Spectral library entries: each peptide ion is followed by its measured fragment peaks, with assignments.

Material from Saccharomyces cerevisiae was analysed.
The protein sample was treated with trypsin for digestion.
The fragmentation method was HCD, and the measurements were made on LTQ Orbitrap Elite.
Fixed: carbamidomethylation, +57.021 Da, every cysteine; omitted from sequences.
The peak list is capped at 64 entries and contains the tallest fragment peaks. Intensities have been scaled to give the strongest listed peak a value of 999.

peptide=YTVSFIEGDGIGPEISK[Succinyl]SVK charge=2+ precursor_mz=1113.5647
(140.033,52)
(143.924,51)
(160.222,48)
(198.314,52)
(217.920,56)
(234.559,52)
(265.474,52)
(291.794,51)
(293.512,53)
(333.215,56) y3
(433.212,63) b4-H2O
(451.223,91) b4
(477.237,52) int. SFIE
(562.267,64)
(580.269,218) b5-H2O
(581.397,51)
(613.496,52)
(647.668,50)
(648.355,198) y5
(693.363,134) b6-H2O
(703.599,67)
(817.224,62)
(840.410,97) b7
(922.957,92) y17-H2O^2
(954.478,56)
(973.200,69)
(987.532,229) y8
(989.370,53)
(1012.470,159) b9
(1044.554,999) y9
(1088.372,68)
(1095.522,61)
(1157.640,128) y10
(1164.560,103) b11-H2O
(1182.579,160) b11
(1214.671,260) y11
(1329.716,143) y12
(1386.717,595) y13
(1515.753,655) y14
(1555.383,64)
(1628.829,364) y15
(1775.936,158) y16
(1862.990,114)
Estimated confidence: 0.99

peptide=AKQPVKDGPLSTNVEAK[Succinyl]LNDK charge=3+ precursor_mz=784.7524
(129.102,279) y1-H2O
(200.140,503) b2
(262.138,68) y2
(285.155,80)
(310.186,118) b3-H2O
(313.185,85)
(328.198,439) b3
(376.182,103) y3
(489.268,120) y4
(503.813,49)
(517.807,52) b10^2
(561.820,97)
(602.842,62) b12-H2O^2
(629.852,70)
(643.381,52)
(660.351,75) b13-NH3^2
(668.863,198) b13^2
(677.846,87)
(678.347,111)
(678.859,66)
(685.370,78)
(704.402,101)
(709.893,51) b14-NH3^2
(712.712,78)
(717.386,135) y5
(718.398,288) b14^2
(730.919,112)
(751.420,80)
(752.070,64)
(772.745,63)
(773.412,146)
(777.585,51)
(778.751,95) precursor-H2O^3
(779.081,414) precursor-NH3^3
(782.921,98) b15^2
(788.425,201) y6
(818.442,69) b16^2
(910.526,81)
(917.454,525) y7
(918.470,181)
(932.506,87) b17^2
(971.447,50)
(995.523,74)
(1004.019,67) y18-H2O^2
(1004.529,134) y18-NH3^2
(1012.732,52)
(1013.029,999) y18^2
(1016.529,190) y8
(1034.602,76) b10
(1068.044,47) y19-H2O^2
(1068.535,301) y19-NH3^2
(1076.564,97)
(1077.069,155) y19^2
(1077.554,222)
(1083.800,70)
(1130.574,179) y9
(1131.563,68)
(1158.564,47)
(1162.852,46)
(1202.777,69)
(1231.631,101) y10
(1318.673,154) y11
(1771.622,70)
(1912.293,50)
Estimated confidence: 0.99

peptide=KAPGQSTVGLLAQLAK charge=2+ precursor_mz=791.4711
(120.928,15)
(125.873,14)
(129.103,55) y1-H2O
(134.057,15)
(135.273,13)
(143.328,14)
(143.422,17)
(153.641,16)
(156.767,16)
(158.563,14)
(160.622,13)
(161.014,13)
(200.140,48) b2
(216.109,16)
(218.151,62) y2
(237.912,14)
(268.728,15)
(283.140,35) int. PGQ
(286.197,15)
(313.189,17) int. LAQ
(327.073,17)
(331.234,39) y3
(356.118,18)
(409.389,16)
(431.145,16)
(459.293,29) y4
(530.331,46) y5
(570.287,35) int. PGQSTV
(626.359,44) b13^2
(643.414,27) y6
(682.898,49) b14^2
(683.401,61) y14-NH3^2
(684.388,33)
(691.905,999) y14^2
(700.268,16)
(718.419,32) b15^2
(727.421,185) y15^2
(727.925,201) y15^2 M+1
(781.419,27)
(782.456,38) precursor-H2O^2
(782.962,126) precursor-NH3^2
(793.351,16)
(813.525,102) y8
(841.766,16)
(912.592,26) y9
(939.527,39) b10
(1013.624,38) y10
(1031.056,17)
(1036.413,19)
(1052.607,29) b11
(1088.825,18)
(1100.671,95) y11
(1103.496,18)
(1123.658,60) b12
(1177.796,17)
(1187.427,19)
(1251.719,41) b13
(1285.752,28) y13
(1341.692,31)
(1364.782,60) b14
(1382.791,116) y14
(1435.831,39) b15
(1453.848,35) y15
(1564.678,15)
Estimated confidence: 0.99

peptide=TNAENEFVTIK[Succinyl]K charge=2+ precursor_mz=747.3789
(144.149,120)
(147.113,165) y1
(157.336,138)
(163.832,122)
(185.956,135)
(216.098,999) b2
(229.906,118)
(230.530,137)
(255.040,139)
(287.135,339) b3
(315.128,122) int. NAE
(368.718,134)
(371.539,124)
(375.225,477) y2
(382.108,148)
(416.181,133) b4
(441.494,138)
(528.569,143)
(589.352,600) y4
(590.363,318)
(615.410,137)
(640.590,129)
(642.238,252) b6-NH3
(655.121,134)
(659.270,259) b6
(688.428,279) y5
(730.859,157)
(738.868,263) precursor-NH3^2
(825.777,137)
(835.487,559) y6
(836.516,272)
(861.909,224)
(882.006,143)
(910.323,134)
(964.545,219) y7
(996.665,152)
(997.295,129)
(1052.142,156)
(1060.599,231)
(1078.582,743) y8
(1079.614,369)
(1207.640,445) y9
(1209.947,161)
(1278.661,870) y10
(1355.455,146)
(1399.900,146)
(1404.705,250)
Estimated confidence: 0.90
Competing matches: TNAENEFVTIKK[Succinyl] (prob. 0.10)

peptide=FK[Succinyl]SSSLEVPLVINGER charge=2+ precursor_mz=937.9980
(123.263,71)
(134.857,58)
(157.297,54)
(158.203,69)
(158.632,62)
(184.096,172)
(188.411,60)
(197.553,76)
(214.156,59)
(234.176,57)
(255.697,58)
(269.539,59)
(334.074,67)
(359.158,62) b2-NH3
(376.188,419) b2
(379.264,87)
(389.906,69)
(463.220,198) b3
(475.226,80) y4
(505.710,73)
(517.864,68)
(541.402,61)
(583.795,76)
(588.316,200) y5
(588.694,75)
(611.905,68)
(687.372,79) y6
(732.364,118) b6-H2O
(800.467,71) y7
(871.626,68)
(879.409,73) b7
(897.518,999) y8
(928.047,65)
(978.463,267) b8
(996.592,202) y9
(1020.978,74)
(1125.627,411) y10
(1228.114,68)
(1238.721,206) y11
(1300.578,71)
(1325.754,209) y12
(1412.794,234) y13
(1418.883,79)
(1499.804,918) y14
(1508.114,67)
(1748.104,80)
(1768.042,77)
(1817.781,110)
(1819.083,75)
Estimated confidence: 0.99